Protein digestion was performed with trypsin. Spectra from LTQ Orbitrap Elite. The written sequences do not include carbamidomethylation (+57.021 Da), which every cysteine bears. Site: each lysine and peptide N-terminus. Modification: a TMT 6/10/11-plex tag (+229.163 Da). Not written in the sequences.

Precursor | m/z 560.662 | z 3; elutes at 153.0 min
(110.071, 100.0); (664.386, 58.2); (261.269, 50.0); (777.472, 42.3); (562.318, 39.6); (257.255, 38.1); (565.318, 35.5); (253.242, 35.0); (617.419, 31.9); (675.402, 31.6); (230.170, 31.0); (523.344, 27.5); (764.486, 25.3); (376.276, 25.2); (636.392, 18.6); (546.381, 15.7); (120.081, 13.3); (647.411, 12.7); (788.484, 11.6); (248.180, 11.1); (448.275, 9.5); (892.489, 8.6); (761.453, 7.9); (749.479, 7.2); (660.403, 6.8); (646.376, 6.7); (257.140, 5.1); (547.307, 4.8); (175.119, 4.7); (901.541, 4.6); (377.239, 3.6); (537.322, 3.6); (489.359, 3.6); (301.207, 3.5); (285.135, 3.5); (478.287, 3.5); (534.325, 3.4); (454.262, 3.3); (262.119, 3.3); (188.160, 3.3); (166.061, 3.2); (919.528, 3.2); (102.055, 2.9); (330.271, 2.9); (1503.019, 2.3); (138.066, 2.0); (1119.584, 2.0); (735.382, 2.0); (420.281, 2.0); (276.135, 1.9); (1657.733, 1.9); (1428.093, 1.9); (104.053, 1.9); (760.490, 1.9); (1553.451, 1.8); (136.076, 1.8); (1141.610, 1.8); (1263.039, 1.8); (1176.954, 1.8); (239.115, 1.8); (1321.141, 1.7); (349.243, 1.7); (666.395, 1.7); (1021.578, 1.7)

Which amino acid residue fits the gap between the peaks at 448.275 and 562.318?
The spacing of 114.043 matches asparagine (N), whose residue mass is 114.043.

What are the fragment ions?
mz,ion
376.276,y(1)
523.344,y(2)
660.403,y(3)
761.453,y(4)
892.489,y(5)
301.207,b(1)
448.275,b(2)
562.318,b(3)
675.402,b(4)
788.484,b(5)
919.528,b(6)
420.281,a(2)
534.325,a(3)
647.411,a(4)
760.490,a(5)
104.053,imm M
110.071,imm H
120.081,imm F
230.170,cleaved tag

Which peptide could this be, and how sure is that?
AFNLIMTHFK
Confidence: very high, 99%
Other contenders: none close

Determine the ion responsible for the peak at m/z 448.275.
At m/z 448.275 the ion is b(2), which denotes the first 2 residues (AF), charge 1+.